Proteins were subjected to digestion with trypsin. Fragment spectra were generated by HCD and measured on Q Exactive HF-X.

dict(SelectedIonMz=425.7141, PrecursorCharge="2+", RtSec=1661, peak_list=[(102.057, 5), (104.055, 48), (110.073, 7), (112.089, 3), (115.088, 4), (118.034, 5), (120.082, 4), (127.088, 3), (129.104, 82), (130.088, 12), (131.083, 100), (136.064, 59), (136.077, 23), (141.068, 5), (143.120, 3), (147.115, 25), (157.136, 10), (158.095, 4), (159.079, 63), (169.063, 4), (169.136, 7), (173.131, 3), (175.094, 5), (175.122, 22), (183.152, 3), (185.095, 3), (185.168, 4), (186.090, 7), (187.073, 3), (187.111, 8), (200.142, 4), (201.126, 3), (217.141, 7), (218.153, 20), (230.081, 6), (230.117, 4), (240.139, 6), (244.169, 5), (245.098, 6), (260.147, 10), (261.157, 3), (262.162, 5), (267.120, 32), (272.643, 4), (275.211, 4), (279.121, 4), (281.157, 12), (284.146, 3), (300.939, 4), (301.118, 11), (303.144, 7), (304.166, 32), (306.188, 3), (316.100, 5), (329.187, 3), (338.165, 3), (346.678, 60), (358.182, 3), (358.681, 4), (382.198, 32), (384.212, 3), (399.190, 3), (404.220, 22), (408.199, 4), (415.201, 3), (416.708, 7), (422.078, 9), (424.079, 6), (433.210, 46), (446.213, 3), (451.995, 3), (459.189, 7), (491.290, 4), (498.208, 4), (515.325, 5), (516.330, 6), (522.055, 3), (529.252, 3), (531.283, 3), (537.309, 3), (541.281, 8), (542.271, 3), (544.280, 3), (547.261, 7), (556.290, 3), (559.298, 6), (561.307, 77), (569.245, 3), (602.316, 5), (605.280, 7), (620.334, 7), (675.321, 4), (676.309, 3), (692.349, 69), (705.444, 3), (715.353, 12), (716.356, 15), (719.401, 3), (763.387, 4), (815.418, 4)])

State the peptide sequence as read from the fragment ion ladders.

The precursor m/z of 425.7141 at charge 2+ translates to a neutral mass of 849.414 Da.

Start at 19.018 (water plus a proton) and follow the y series from the C-terminus:
y1 175.122: +156.104 = R
y2 304.166: +129.044 = E
y3 433.210: +129.044 = E
y4 561.307: +128.097 = K
y5 692.349: +131.042 = M
y6 763.387: +71.038 = A
From the final y ion to the whole peptide (MH+): 87.03 = S

For the b series, read from the N-terminus and start from a proton (1.007):
b2 159.079: +158.072 = perhaps A + S, or G + T (order unknown)
b(n) 547.261: +388.182 = unidentified residues
b(n) 676.309: +129.048 = E
Between the last b ion and the whole peptide (MH+ - H2O): 156.10 = R

The peptide comes out as SAMKEER, calculated mass 849.401 Da.

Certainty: 0.99
Peak assignments: a2 at 131.083, y4 at 561.307, y5 at 692.349, b2 at 159.079, y5++ at 346.678, imm(M) at 104.055, y3 at 433.210, y6++ at 382.198, y2 at 304.166, y1 at 175.122, y4++ at 281.157, int(MK) at 260.147, parent-H2O++ at 416.708, b5 at 547.261, imm(E) at 102.057, b2-H2O at 141.068, y4-NH3++ at 272.643, y1-NH3 at 158.095, y5-NH3 at 675.321, y6 at 763.387, imm(R-NH3) at 112.089, y4-NH3 at 544.280, b5-H2O at 529.252, b6 at 676.309, y3-H2O at 415.201, y5-NH3++ at 338.165